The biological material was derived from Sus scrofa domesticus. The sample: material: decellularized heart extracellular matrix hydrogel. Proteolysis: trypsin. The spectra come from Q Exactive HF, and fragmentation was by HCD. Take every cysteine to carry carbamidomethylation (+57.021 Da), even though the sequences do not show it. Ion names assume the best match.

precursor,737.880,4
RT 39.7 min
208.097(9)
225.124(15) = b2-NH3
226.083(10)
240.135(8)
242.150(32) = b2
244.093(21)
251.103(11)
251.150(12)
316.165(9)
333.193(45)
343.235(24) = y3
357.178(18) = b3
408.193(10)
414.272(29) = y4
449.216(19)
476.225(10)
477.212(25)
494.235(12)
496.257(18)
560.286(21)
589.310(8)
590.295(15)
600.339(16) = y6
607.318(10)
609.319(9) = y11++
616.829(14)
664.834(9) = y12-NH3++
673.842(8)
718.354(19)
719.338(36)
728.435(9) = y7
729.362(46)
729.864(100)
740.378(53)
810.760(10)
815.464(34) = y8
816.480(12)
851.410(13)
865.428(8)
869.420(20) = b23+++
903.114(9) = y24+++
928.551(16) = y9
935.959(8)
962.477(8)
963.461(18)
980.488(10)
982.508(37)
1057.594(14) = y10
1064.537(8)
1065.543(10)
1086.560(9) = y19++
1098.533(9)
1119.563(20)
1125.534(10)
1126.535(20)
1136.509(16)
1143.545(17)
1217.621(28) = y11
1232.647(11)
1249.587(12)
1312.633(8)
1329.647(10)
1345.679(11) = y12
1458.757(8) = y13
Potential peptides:
1. LQDYTGVEKDEVILQCEISKADAPVK: 0.99
Modified residues: only the fixed ones; Theoretical neutral mass: 2947.4849 Da; Matched intensity: 27%; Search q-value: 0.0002; Stretches of unproven order: L1-Q2, Y4-V7, E8-I13, A21-D22, P24-K26